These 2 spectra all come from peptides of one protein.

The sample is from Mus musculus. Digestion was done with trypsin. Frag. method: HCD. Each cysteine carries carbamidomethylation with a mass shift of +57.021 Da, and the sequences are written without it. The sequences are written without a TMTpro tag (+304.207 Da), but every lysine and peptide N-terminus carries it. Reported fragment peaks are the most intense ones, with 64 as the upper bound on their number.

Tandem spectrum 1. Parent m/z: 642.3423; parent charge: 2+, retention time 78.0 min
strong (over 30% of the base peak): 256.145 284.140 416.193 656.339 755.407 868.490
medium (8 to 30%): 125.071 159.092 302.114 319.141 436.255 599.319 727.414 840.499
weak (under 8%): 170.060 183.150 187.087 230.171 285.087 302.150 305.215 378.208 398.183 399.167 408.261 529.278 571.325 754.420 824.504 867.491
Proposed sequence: MYGVLPWN (confidence 0.99)
What each peak is: b4 755.407 | b5 868.490 | internal PW 284.140 | y3 416.193 | b3 656.339 | internal PW-CO 256.145 | a4 727.414 | y2 319.141 | b1 436.255 | y2-NH3 302.114 | a5 840.499 | b2 599.319 | imm. W 159.092 | y3-NH3 399.167 | y4 529.278 | a1 408.261 | intact tag 305.215 | a2 571.325 | y3-H2O 398.183

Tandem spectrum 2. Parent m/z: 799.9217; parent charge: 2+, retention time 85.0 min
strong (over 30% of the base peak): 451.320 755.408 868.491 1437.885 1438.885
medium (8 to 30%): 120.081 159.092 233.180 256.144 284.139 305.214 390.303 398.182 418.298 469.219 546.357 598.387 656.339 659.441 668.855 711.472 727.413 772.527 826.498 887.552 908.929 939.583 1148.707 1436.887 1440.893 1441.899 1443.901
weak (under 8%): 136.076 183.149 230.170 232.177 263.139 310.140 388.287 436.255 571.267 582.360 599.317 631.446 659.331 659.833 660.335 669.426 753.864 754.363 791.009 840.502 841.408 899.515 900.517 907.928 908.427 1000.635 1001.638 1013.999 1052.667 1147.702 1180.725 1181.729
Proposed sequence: MYGVLPWNAFP (confidence 0.99)
What each peak is: b5 868.491 | b4 755.408 | internal PWN 398.182 | internal PWNA 469.219 | imm. F 120.081 | intact tag 305.214 | b3 656.339 | a4 727.413 | imm. W 159.092 | b1 436.255 | y2 263.139 | imm. Y 136.076 | a5 840.502 | b2 599.317

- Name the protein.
  Myelin proteolipid protein (Plp1, P60202).

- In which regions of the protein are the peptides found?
  MYGVLPWN (206-213), MYGVLPWNAFP (206-216).

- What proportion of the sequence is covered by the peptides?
  Coverage by residue: 11 of 277 (4%).